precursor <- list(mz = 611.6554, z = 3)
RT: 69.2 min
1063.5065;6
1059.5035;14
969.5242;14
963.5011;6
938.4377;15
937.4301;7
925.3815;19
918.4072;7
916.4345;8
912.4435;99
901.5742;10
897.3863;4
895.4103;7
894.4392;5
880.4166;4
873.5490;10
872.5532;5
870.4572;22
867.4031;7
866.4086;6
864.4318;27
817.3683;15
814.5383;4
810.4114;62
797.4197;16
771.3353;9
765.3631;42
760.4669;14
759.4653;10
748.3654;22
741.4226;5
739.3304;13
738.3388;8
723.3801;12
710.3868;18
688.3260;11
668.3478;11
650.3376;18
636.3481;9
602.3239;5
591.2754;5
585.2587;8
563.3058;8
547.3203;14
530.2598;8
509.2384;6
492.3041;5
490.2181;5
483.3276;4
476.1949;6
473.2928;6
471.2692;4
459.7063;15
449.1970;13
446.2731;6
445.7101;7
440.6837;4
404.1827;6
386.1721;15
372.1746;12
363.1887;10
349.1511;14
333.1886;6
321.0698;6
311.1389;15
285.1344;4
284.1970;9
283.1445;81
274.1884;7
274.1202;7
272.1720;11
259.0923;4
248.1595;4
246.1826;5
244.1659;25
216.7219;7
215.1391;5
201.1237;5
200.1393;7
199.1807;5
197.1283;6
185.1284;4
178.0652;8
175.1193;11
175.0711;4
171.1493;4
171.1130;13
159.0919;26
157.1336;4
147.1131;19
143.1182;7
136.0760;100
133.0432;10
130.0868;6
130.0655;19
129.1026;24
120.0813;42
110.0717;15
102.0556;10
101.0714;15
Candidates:
- AKVALEEEVVDSSISEK (90%)
Modified residues: none; Molecular formula: C78H133N19O31; Precursor error: +1.6 ppm; Backbone bonds with an ion: 10 of 16; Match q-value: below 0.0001; Protein match: Polymeric immunoglobulin receptor (Pigr, O70570); Location: 583-599; Organism: Mus musculus; Measured neutral mass: 1831.944 Da; Order taken from the database: A1-K2, V3-L5, S13-I14, S15-E16
Ions assigned:
  102.06 immonium E
  129.10 y1-H2O
  130.09 y1-NH3
  147.11 y1
  200.14 b2
  363.19 y3
  483.33 b5
  563.31 y5
  650.34 y6
  741.42 b7
  765.36 y7
  864.43 y8
  870.46 b8
  963.50 y9
  969.52 b9
Another precursor seems to contribute: HFHYWFVESQNDPK (3+), giving y2 244.17, b2 285.13, b4 585.26, y6 688.33, b5 771.34, y7 817.37, y8 916.43, b6 918.41, y9 1063.51

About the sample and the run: organism=Mus musculus. Recorded for this sample: genotype: wild type; health: healthy. The protease here was trypsin. Mass spectrometer: Q Exactive HF-X. Fragmentation method: HCD.